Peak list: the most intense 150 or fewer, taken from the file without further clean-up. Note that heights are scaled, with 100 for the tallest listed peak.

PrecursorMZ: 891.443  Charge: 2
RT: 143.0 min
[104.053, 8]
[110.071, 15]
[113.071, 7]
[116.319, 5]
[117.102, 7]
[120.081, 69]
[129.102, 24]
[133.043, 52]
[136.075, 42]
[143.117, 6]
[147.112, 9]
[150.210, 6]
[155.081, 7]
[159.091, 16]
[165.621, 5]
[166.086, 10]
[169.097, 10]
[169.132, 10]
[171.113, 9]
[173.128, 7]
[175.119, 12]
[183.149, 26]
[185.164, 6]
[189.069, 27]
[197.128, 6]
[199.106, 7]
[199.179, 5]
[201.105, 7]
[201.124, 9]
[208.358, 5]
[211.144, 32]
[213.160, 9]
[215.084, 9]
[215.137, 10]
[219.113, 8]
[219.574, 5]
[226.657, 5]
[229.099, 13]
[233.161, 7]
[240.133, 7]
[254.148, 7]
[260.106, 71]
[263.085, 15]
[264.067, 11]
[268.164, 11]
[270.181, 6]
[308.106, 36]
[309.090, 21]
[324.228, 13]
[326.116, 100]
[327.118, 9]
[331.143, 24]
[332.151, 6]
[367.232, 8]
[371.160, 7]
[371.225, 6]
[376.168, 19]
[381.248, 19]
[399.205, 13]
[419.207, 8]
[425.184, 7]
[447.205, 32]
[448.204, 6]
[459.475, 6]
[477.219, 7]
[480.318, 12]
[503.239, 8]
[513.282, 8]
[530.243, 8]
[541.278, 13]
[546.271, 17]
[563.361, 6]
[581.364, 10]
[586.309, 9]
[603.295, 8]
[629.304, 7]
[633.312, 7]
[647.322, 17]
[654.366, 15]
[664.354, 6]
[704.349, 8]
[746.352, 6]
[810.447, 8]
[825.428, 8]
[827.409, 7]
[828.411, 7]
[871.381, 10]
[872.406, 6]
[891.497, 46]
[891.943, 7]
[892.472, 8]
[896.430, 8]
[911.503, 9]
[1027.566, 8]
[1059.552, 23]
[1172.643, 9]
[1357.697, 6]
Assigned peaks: 104.053: M immonium, 120.081: F immonium, 133.043: C(cam) immonium, 166.086: y1, 189.069: b2, 240.133: internal AAP, 260.106: b3, 270.181: internal IGV, 308.106: y2-H2O, 324.228: internal PII, 326.116: y2, 327.118: y2 13C, 331.143: b4, 371.225: internal IGVT, 376.168: internal PMF, 381.248: internal PIIG, 425.184: y3, 447.205: internal PMFA, 448.204: internal PMFA 13C, 480.318: internal PIIGV, 513.282: a6, 541.278: b6, 546.271: internal PMFAV, 581.364: internal PIIGVT, 654.366: b7, 810.447: b9, 871.381: y7, 911.503: b10, 1357.697: b14
Matches:
* GMAAPIIGVTPMFAVC[+57.0215]F 0.99
Elemental formula: C82H128N18O20S3
Monoisotopic mass: 1780.8714 Da
Intensity explained: 47%
Cleavages seen: 10 of 16
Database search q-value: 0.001
Protein's organism: Mus musculus
Termini: one end was not made by the enzyme

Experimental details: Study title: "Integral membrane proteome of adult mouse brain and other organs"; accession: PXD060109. Origin (species): Mus musculus. The sample: genotype: wild type; material: spleen; extract: integral membrane fraction (carbonate-extracted); time: adult. Digestion enzyme: trypsin.